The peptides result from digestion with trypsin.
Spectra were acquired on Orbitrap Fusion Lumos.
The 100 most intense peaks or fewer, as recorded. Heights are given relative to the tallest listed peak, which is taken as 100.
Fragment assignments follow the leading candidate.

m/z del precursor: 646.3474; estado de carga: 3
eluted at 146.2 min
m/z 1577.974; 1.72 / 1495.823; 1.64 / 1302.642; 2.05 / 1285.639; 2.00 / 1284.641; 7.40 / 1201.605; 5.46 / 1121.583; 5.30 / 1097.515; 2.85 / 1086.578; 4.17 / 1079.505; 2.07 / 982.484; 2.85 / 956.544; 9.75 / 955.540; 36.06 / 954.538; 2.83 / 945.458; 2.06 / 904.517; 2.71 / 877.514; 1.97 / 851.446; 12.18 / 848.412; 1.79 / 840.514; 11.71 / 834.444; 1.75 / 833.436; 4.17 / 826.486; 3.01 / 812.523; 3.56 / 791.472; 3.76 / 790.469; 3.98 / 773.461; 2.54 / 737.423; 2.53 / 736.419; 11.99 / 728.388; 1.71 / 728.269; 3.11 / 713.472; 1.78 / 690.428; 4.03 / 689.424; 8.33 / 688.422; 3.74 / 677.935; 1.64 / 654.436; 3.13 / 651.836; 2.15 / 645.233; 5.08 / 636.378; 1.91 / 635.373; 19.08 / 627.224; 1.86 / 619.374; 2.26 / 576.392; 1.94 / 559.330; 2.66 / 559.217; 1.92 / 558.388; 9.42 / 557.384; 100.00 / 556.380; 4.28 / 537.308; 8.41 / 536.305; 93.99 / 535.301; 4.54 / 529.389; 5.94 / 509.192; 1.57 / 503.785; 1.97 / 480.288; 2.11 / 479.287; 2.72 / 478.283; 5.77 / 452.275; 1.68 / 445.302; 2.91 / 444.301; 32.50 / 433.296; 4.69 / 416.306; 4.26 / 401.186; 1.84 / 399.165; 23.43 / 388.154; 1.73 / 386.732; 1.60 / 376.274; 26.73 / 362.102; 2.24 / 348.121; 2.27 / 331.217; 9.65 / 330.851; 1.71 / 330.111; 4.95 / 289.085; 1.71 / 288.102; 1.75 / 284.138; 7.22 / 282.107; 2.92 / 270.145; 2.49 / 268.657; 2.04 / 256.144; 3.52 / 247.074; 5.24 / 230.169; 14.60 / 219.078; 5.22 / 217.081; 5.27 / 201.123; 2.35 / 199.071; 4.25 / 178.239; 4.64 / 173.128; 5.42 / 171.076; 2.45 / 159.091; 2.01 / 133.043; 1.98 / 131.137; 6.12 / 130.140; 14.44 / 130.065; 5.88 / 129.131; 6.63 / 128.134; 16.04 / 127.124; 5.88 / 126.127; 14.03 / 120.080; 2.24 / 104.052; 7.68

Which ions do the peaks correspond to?
376.274 = y1 +K(+229.16) | 536.305 = y2 +C(+57.02) | 268.657 = y2++ | 635.373 = y3 +V | 736.419 = y4 +T | 851.446 = y5 +D | 982.484 = y6 +M | 1097.515 = y7 +D | 331.217 = b1 +(+229.16)-T | 444.301 = b2 +I | 557.384 = b3 +L | 654.436 = b4 +P | 840.514 = b5 +W | 955.540 = b6 +D | 1086.578 = b7 +M | 1201.605 = b8 +D | 833.436 = y5-H2O | 1079.505 = y7-H2O | 1284.641 = b9-H2O | 416.306 = a2 | 529.389 = a3 | 812.523 = a5 | 173.128 = internal TV-CO | 199.071 = internal DT-H2O | 201.123 = internal TV | 217.081 = internal DT | 219.078 = internal DM-CO | 247.074 = internal DM | 256.144 = internal PW-CO | 284.138 = internal PW | 330.111 = internal MDT-H2O | 348.121 = internal MDT | 362.102 = internal DMD | 399.165 = internal PWD | 645.233 = internal PWDMD | 104.052 = imm. M | 133.043 = imm. C(cam) | 159.091 = imm. W | 230.169 = tag ion | 126.127 = reporter ion | 127.124 = reporter ion | 128.134 = reporter ion | 129.131 = reporter ion | 130.140 = reporter ion | 131.137 = reporter ion | 445.302 = b2 13C | 537.308 = y2 13C | 558.388 = b3 13C | 636.378 = y3 13C | 737.423 = y4 13C | 834.444 = y5-H2O 13C | 956.544 = b6 13C | 1285.639 = b9-H2O 13C

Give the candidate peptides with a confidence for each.
* (+229.16)-TILPWDMDTVC(+57.02)K(+229.16) (high)

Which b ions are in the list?
b1, b2, b3, b4, b5, b6, b7 and b8.

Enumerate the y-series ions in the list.
y1, y2, y3, y4, y5, y6 and y7.